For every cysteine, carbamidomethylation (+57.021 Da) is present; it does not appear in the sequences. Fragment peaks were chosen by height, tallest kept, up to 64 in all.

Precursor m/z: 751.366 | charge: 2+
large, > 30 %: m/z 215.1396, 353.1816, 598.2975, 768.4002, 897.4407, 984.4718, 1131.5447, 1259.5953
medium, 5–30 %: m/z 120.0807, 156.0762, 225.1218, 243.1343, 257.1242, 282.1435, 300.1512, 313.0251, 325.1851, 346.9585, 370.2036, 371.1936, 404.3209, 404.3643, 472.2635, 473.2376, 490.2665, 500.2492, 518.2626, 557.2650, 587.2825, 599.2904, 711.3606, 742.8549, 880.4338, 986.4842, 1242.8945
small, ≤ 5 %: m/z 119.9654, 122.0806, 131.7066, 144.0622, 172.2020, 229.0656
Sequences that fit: {"Q(deam)IGAFSEGINNLTH": "confident"}
Modified residues: deamidation on Q1 | Formula: C65H100N18O23 | Matched intensity: 80% | Backbone bonds with an ion: 10 of 13 | Protein match: Liprin-beta-1 (PPFIBP1, Q86W92) | Observed mass: 1500.717 Da | Residues the ladder does not order: Q1-I2, G8-I9
Fragment matches:
Imm-F	120.0807
y1	156.0762
a2	215.1396
b2-H2O	225.1218
b2	243.1343
y2	257.1242
b3-H2O	282.1435
b3	300.1512
b4-H2O	353.1816
y3	370.2036
b4	371.1936
a5	490.2665
b5-H2O	500.2492
b5	518.2626
y10-H2O++	557.2650
b6-H2O	587.2825
y5	598.2975
precursor-NH3++	742.8549
y7	768.4002
y8	897.4407
y9	984.4718
y10	1131.5447
y12	1259.5953

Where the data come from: The sample was prepared from Homo sapiens. Fragmentation was done with HCD.